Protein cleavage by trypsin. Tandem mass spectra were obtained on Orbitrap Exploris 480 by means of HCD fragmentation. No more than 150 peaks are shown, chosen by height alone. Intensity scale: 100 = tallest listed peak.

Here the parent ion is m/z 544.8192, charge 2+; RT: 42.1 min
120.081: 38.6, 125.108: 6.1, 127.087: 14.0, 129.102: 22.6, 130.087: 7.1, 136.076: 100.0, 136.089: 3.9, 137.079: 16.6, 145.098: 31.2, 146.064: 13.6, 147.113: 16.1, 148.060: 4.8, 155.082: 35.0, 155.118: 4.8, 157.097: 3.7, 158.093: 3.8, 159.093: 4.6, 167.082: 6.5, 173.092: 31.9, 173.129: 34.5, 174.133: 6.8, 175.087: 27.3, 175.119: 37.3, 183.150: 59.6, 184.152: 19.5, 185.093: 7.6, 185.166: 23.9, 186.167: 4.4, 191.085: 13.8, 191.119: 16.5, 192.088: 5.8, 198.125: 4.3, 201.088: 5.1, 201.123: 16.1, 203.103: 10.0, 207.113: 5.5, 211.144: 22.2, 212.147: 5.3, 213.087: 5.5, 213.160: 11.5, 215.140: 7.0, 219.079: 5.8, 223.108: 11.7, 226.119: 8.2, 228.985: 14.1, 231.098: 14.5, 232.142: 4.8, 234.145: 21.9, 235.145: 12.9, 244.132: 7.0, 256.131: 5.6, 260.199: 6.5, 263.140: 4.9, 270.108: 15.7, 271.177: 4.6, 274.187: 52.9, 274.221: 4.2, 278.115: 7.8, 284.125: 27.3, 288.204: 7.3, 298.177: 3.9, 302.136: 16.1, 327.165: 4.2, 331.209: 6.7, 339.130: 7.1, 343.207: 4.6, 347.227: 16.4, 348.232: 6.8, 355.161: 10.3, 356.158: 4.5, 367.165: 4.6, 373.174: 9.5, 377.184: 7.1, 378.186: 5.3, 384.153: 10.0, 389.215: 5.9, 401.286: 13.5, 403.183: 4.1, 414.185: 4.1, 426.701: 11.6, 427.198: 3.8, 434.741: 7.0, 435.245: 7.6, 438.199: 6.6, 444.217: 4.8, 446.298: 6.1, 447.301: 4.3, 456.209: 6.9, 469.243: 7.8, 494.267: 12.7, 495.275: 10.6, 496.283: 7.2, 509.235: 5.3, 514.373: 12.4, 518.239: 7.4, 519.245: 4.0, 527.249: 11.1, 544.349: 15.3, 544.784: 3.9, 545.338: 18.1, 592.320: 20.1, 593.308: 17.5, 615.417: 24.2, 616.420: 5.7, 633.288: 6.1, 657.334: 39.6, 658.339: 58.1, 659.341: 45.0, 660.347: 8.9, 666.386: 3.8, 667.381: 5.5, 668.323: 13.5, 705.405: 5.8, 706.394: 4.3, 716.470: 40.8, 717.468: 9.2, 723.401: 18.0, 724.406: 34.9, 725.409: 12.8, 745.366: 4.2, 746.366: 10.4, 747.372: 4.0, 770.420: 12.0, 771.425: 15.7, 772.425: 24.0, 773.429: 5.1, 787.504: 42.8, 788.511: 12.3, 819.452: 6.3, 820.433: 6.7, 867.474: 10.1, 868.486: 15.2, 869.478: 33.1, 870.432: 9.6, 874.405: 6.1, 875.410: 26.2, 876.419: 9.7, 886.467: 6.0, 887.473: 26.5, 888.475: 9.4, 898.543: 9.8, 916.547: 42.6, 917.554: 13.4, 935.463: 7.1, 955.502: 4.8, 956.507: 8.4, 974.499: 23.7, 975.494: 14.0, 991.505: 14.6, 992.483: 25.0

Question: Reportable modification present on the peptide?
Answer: No, none.

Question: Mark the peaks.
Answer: 175.12 (y1 +R), 288.20 (y2 +L), 401.29 (y3 +I), 514.37 (y4 +L), 615.42 (y5 +T), 716.47 (y6 +T), 787.50 (y7 +A), 916.55 (y8 +E), 173.09 (b2 +AT), 302.14 (b3 +E), 373.17 (b4 +A), 158.09 (y1-NH3), 271.18 (y2-NH3), 898.54 (y8-H2O), 155.08 (b2-H2O), 284.13 (b3-H2O), 355.16 (b4-H2O), 456.21 (b5-H2O), 145.10 (a2), 403.18 (int. TEAT), 616.42 (y5 13C), 717.47 (y6 13C), 788.51 (y7 13C), 917.55 (y8 13C)

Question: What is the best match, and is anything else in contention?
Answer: ATEATTLILR 0.99

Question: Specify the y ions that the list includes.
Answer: y1, y2, y3, y4, y5, y6, y7 and y8.

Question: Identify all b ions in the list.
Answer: b2, b3 and b4.

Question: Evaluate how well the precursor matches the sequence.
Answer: From the calculated m/z, 544.8191, an error of +0.1 ppm follows.

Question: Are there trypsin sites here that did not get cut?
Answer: None were missed.